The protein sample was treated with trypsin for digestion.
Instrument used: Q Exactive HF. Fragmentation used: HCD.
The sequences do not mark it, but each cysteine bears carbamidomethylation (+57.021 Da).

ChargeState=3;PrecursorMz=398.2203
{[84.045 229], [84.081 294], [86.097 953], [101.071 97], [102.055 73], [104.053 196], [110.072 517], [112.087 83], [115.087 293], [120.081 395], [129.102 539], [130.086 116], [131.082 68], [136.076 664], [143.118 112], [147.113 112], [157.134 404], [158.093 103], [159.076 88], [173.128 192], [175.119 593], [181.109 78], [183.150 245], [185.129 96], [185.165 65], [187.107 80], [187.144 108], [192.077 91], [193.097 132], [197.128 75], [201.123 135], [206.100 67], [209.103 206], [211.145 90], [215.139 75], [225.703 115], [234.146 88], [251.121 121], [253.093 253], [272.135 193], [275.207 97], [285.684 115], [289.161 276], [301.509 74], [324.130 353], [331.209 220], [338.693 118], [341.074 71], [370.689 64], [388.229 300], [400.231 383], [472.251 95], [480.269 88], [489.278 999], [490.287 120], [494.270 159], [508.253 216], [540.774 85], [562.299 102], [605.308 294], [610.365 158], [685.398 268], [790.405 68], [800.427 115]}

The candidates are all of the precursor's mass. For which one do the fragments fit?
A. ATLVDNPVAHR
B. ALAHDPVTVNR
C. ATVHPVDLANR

The answer is B, ALAHDPVTVNR. Count the b and y ions that match: 1 for A, 9 for B and 2 for C.

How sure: 99%
Assigned peaks: 86.097 = Imm-L/I, 110.072 = Imm-H, 112.087 = Imm-R-NH3, 157.134 = a2, 158.093 = y1-NH3, 173.128 = int VT-CO, 175.119 = y1, 181.109 = int AH-CO, 185.129 = b2, 197.128 = int PV, 201.123 = int VT, 209.103 = int AH, 253.093 = int HD, 272.135 = y2-NH3, 289.161 = y2, 324.130 = int AHD, 388.229 = y3, 472.251 = y4-NH3, 489.278 = y4, 508.253 = b5, 605.308 = b6, 685.398 = y6, 800.427 = y7